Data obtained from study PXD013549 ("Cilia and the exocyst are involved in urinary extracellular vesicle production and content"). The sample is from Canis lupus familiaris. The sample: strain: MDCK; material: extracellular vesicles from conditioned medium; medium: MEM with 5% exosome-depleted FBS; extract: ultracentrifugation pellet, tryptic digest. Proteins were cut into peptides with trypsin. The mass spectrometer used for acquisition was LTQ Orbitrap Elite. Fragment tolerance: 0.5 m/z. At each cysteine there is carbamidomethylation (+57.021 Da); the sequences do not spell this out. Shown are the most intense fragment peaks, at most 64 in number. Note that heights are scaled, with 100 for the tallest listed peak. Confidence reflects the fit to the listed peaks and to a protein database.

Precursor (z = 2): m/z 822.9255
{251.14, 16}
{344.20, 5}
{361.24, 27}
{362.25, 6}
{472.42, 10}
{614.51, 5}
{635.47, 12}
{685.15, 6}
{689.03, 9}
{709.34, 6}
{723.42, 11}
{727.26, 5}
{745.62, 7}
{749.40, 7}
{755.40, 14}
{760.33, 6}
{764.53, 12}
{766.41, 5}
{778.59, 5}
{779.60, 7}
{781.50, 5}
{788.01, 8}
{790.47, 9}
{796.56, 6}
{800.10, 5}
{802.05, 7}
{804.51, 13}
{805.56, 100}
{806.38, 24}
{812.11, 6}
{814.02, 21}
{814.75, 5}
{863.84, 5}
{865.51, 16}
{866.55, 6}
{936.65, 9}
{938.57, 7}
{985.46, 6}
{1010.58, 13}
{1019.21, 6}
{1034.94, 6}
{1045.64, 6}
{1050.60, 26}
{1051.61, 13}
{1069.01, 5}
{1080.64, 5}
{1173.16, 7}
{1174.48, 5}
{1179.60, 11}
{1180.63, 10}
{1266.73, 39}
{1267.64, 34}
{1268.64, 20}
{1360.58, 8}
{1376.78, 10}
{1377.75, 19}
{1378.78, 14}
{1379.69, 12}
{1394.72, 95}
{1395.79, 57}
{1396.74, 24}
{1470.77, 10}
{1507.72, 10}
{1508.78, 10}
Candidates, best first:
1) HLQSENATEYAILR: 99%
Modified residues: none
Formula: C71H113N21O24
Mass error: +5.9 ppm
Explained intensity: 56%
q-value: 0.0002
Observed mass: 1643.836 Da
Peak assignments: y4 472.42 | y5 635.47 | y6 764.53 | y7 865.51 | y8 936.65 | y9 1050.60 | y10 1179.60 | y11 1266.73 | y12 1394.72 | y13 1507.72 | b2 251.14 | b6 709.34 | b9 1010.58 | b13 1470.77 | y12-H2O 1376.78 | y12-NH3 1377.75 | y12-H2O(2+) 689.03 | b3-H2O 361.24 | prec-H2O(2+) 814.02 | y7 isotope 866.55 | y9 isotope 1051.61 | y10 isotope 1180.63 | y11 isotope 1267.64 | y12-NH3 isotope 1378.78 | y12 isotope 1395.79 | y13 isotope 1508.78